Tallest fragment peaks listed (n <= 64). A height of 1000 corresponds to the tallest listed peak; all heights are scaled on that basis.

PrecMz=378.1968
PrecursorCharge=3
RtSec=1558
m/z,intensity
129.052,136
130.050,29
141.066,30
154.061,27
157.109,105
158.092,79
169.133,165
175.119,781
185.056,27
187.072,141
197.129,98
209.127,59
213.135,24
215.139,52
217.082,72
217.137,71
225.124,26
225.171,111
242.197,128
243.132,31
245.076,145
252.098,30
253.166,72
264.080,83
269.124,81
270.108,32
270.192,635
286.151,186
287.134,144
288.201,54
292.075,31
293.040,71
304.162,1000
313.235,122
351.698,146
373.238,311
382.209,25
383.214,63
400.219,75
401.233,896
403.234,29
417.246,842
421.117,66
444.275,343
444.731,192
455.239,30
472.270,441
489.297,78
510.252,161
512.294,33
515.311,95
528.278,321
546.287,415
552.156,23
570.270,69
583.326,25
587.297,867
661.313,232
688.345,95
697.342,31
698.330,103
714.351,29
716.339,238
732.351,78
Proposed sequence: RLMADELER (confidence 99%)
Modifications: none; Chemical formula: C46H81N15O16S; Matched intensity: 80%; Cleavages seen: 7 of 8; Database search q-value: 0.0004; Protein match: Protein diaphanous homolog 1 (DIAPH1, O60610); Stretches of unproven order: R1-L2
Annotated peaks: y1-H2O 157.109, y1-NH3 158.092, y1 175.119, AD internal 187.072, y3++ 209.127, EL-CO internal 215.139, DE-CO internal 217.082, EL-H2O internal 225.124, a2 242.197, EL internal 243.132, DE internal 245.076, b2-NH3 253.166, b2 270.192, y2-H2O 286.151, y2-NH3 287.134, y2 304.162, a3 373.238, y3-NH3 400.219, b3 401.233, y3 417.246, a4 444.275, b4-NH3 455.239, b4 472.270, y4-H2O 528.278, y4 546.287, b5-NH3 570.270, b5 587.297, y5 661.313, a6 688.345, b6-H2O 698.330, b6 716.339, y6 732.351

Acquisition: Taxonomy: Homo sapiens. The protease here was trypsin. Note that the data were acquired on Q Exactive with HCD fragmentation.